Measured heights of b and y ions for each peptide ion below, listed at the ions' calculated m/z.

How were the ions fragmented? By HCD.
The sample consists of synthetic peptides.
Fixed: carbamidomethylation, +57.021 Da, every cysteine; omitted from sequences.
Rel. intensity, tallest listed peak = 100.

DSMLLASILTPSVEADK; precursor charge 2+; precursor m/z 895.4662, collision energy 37
147.11 -> I=6 <y1>
203.07 -> I=9 <b2>
262.14 -> I=7 <y2>
333.18 -> I=15 <y3>
334.11 -> I=59 <b3>
447.19 -> I=33 <b4>
462.22 -> I=28 <y4>
560.27 -> I=10 <b5>
561.29 -> I=14 <y5>
631.31 -> I=4 <b6>
648.32 -> I=7 <y6>
718.34 -> I=3 <b7>
745.37 -> I=100 <y7>
846.42 -> I=36 <y8>
959.50 -> I=29 <y9>
1072.59 -> I=8 <y10>
1159.62 -> I=17 <y11>
1230.66 -> I=13 <y12>
1343.74 -> I=6 <y13>

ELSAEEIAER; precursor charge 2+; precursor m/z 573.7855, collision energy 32
175.12 -> I=19 <y1>
243.13 -> I=20 <b2>
304.16 -> I=11 <y2>
330.17 -> I=3 <b3>
375.20 -> I=43 <y3>
401.20 -> I=2 <b4>
488.28 -> I=37 <y4>
530.25 -> I=2 <b5>
617.33 -> I=58 <y5>
746.37 -> I=60 <y6>
817.41 -> I=34 <y7>
904.44 -> I=100 <y8>
1017.52 -> I=2 <y9>

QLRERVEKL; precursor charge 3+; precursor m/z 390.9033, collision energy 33
132.10 -> I=35 <y1>
260.20 -> I=5 <y2>
342.20 -> I=19 <b5^2>
387.23 -> I=1 <y6^2>
391.74 -> I=7 <b6^2>
398.25 -> I=3 <b3>
456.26 -> I=94 <b7^2>
520.30 -> I=100 <b8^2>
521.82 -> I=6 <y8^2>
527.29 -> I=7 <b4>
911.51 -> I=1 <b7>

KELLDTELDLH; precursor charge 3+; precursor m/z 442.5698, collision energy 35
156.08 -> I=100 <y1>
249.14 -> I=4 <y4^2>
258.14 -> I=8 <b2>
269.16 -> I=38 <y2>
371.23 -> I=20 <b3>
384.19 -> I=30 <y3>
484.31 -> I=14 <b4>
497.27 -> I=34 <y4>
599.34 -> I=19 <b5>
626.31 -> I=9 <y5>
700.39 -> I=5 <b6>
727.36 -> I=3 <y6>
829.43 -> I=3 <b7>

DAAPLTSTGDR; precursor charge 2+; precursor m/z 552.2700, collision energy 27
175.12 -> I=2 <y1>
187.07 -> I=27 <b2>
258.11 -> I=11 <b3>
347.17 -> I=1 <y3>
355.16 -> I=2 <b4>
423.72 -> I=100 <y8^2>
448.22 -> I=2 <y4>
459.24 -> I=14 <y9^2>
535.25 -> I=8 <y5>
636.29 -> I=23 <y6>
749.38 -> I=8 <y7>
846.43 -> I=48 <y8>
917.47 -> I=3 <y9>

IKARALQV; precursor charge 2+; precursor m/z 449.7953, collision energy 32
118.09 -> I=8 <y1>
242.19 -> I=4 <b2>
246.14 -> I=4 <y2>
270.68 -> I=1 <b5^2>
313.22 -> I=10 <b3>
327.23 -> I=5 <b6^2>
391.26 -> I=17 <b7^2>
393.25 -> I=23 <y7^2>
469.32 -> I=3 <b4>
586.37 -> I=5 <y5>
653.45 -> I=18 <b6>
657.40 -> I=100 <y6>
781.50 -> I=14 <b7>
785.50 -> I=41 <y7>

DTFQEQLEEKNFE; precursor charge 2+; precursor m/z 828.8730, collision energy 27
148.06 -> I=36 <y1>
217.08 -> I=41 <b2>
295.13 -> I=100 <y2>
364.15 -> I=21 <b3>
409.17 -> I=18 <y3>
492.21 -> I=44 <b4>
537.27 -> I=78 <y4>
621.25 -> I=62 <b5>
624.79 -> I=13 <b10^2>
647.30 -> I=18 <y10^2>
666.31 -> I=58 <y5>
681.81 -> I=23 <b11^2>
720.84 -> I=13 <y11^2>
749.31 -> I=33 <b6>
755.35 -> I=48 <b12^2>
795.35 -> I=66 <y6>
862.39 -> I=37 <b7>
908.44 -> I=50 <y7>
991.44 -> I=22 <b8>
1036.49 -> I=29 <y8>
1120.48 -> I=18 <b9>
1165.54 -> I=46 <y9>
1248.57 -> I=5 <b10>
1293.60 -> I=12 <y10>
1362.62 -> I=19 <b11>

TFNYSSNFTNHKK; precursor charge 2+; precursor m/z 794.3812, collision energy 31
147.11 -> I=12 <y1>
249.12 -> I=60 <b2>
275.21 -> I=15 <y2>
363.17 -> I=47 <b3>
412.27 -> I=20 <y3>
526.23 -> I=11 <b4>
526.31 -> I=10 <y4>
531.77 -> I=10 <y9^2>
613.30 -> I=17 <y10^2>
627.36 -> I=20 <y5>
670.32 -> I=43 <y11^2>
721.33 -> I=3 <b12^2>
743.86 -> I=13 <y12^2>
774.43 -> I=17 <y6>
888.47 -> I=18 <y7>
961.41 -> I=3 <b8>
975.50 -> I=47 <y8>
1062.53 -> I=100 <y9>
1225.60 -> I=47 <y10>
1339.64 -> I=46 <y11>

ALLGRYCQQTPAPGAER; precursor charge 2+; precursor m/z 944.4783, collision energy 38
175.12 -> I=100 <y1>
185.13 -> I=32 <b2>
298.21 -> I=8 <b3>
511.34 -> I=12 <b5>
529.27 -> I=65 <y5>
680.35 -> I=9 <b12^2>
697.36 -> I=80 <y7>
798.41 -> I=34 <y8>
926.47 -> I=13 <y9>
962.49 -> I=12 <b8>
1054.53 -> I=13 <y10>
1090.55 -> I=11 <b9>
1191.59 -> I=25 <b10>
1214.56 -> I=14 <y11>
1359.68 -> I=42 <b12>
1377.62 -> I=35 <y12>

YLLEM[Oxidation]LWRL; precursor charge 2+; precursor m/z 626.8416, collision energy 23
132.10 -> I=3 <y1>
277.15 -> I=73 <b2>
288.20 -> I=30 <y2>
367.70 -> I=2 <y5^2>
390.24 -> I=14 <b3>
432.23 -> I=3 <y6^2>
474.28 -> I=21 <y3>
488.77 -> I=41 <y7^2>
519.28 -> I=9 <b4>
545.31 -> I=9 <y8^2>
561.29 -> I=46 <b8^2>
587.37 -> I=14 <y4>
666.32 -> I=6 <b5>
734.40 -> I=27 <y5>
779.40 -> I=8 <b6>
863.44 -> I=56 <y6>
965.48 -> I=10 <b7>
976.53 -> I=100 <y7>
1089.61 -> I=7 <y8>

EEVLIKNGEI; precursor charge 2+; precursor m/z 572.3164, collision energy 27
132.10 -> I=48 <y1>
259.09 -> I=67 <b2>
358.16 -> I=53 <b3>
471.24 -> I=20 <b4>
560.30 -> I=100 <y5>
673.39 -> I=89 <y6>
786.47 -> I=94 <y7>
885.54 -> I=49 <y8>
1012.53 -> I=25 <b9>